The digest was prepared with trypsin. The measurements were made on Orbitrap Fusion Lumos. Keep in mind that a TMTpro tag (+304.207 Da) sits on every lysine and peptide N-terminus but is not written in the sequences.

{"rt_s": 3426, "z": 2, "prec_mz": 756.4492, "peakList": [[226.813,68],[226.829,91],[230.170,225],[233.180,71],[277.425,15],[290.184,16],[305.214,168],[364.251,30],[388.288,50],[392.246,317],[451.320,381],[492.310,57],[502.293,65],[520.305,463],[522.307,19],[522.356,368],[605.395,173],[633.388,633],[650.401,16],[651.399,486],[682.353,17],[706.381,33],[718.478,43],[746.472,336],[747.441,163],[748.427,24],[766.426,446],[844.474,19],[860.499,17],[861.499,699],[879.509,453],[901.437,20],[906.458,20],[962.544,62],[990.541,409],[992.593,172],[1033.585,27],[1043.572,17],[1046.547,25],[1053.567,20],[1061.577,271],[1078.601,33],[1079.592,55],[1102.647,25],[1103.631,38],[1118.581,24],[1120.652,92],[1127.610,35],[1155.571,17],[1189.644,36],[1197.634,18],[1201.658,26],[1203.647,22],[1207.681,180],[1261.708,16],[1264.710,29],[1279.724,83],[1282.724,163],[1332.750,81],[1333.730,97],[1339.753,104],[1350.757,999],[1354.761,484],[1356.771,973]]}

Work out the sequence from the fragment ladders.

The uncharged mass of the precursor at m/z 756.4492 (2+) is 1510.884 Da.

Reading from the C-terminal end, the y series starts at water plus a proton (19.018):
y1 451.320: +432.302 = K(+304.21)
y2 522.356: +71.036 = A
y3 651.399: +129.043 = E
y4 766.426: +115.027 = D
y5 879.509: +113.083 = L/I
y6 992.593: +113.084 = L/I
y7 1120.652: +128.059 = Q
The whole peptide (MH+) lies 391.24 above the last y ion, matching S with the terminal +304.21

b ions, from the N-terminus, starting at a proton (1.007):
b1 392.246: +391.239 = S with the terminal +304.21
b2 520.305: +128.059 = Q
b3 633.388: +113.083 = L/I
b4 746.472: +113.084 = L/I
b5 861.499: +115.027 = D
b6 990.541: +129.042 = E
b7 1061.577: +71.036 = A
MH+ less water exceeds the last b ion by 432.30, corresponding to K(+304.21)

It matches SQILDEAK, which is 1510.885 Da by calculation. Caveat: nothing in these steps tells L from I.

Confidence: 99%
Ion assignments:
451.320: y1
522.356: y2
651.399: y3
766.426: y4
879.509: y5
992.593: y6
1120.652: y7
392.246: b1
520.305: b2
633.388: b3
746.472: b4
861.499: b5
990.541: b6
1061.577: b7
1102.647: y7-H2O
1103.631: y7-NH3
502.293: b2-H2O
844.474: b5-NH3
1043.572: b7-H2O
364.251: a1
492.310: a2
605.395: a3
718.478: a4
962.544: a6
1033.585: a7
747.441: precursor-H2O^2
305.214: tag ion